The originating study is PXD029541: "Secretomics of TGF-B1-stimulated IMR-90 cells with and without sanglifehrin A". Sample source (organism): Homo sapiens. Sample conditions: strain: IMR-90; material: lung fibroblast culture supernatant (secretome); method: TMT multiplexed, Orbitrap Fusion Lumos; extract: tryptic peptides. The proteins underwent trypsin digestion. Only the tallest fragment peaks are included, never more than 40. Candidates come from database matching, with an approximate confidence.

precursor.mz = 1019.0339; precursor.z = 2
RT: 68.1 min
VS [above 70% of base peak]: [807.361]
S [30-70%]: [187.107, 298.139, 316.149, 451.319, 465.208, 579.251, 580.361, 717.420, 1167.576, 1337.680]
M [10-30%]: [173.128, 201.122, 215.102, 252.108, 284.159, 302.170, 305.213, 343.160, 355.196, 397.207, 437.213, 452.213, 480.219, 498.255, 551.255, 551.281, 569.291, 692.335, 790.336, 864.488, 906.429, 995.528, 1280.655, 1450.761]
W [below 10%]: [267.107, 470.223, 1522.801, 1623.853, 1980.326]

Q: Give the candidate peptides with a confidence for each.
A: DVTVTAIGIGDMFHEK(+304.21) - 0.99

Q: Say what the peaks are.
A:
173.128	VT-CO internal
187.107	a2
201.122	VT internal
215.102	b2
267.107	HE internal
284.159	TVT-H2O internal
298.139	b3-H2O
302.170	TVT internal
305.213	intact tag
316.149	b3
343.160	GIGD internal
397.207	b4-H2O
451.319	y1
498.255	b5-H2O
569.291	b6-H2O
580.361	y2
717.420	y3
864.488	y4
995.528	y5
1167.576	y7
1280.655	y8
1337.680	y9
1450.761	y10

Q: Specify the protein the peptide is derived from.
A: Collagen alpha-2(VI) chain (COL6A2, P12110), residues 751 to 766.

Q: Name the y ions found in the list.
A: y1, y2, y3, y4, y5, y7, y8, y9 and y10.

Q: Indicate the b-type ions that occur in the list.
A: b2 and b3.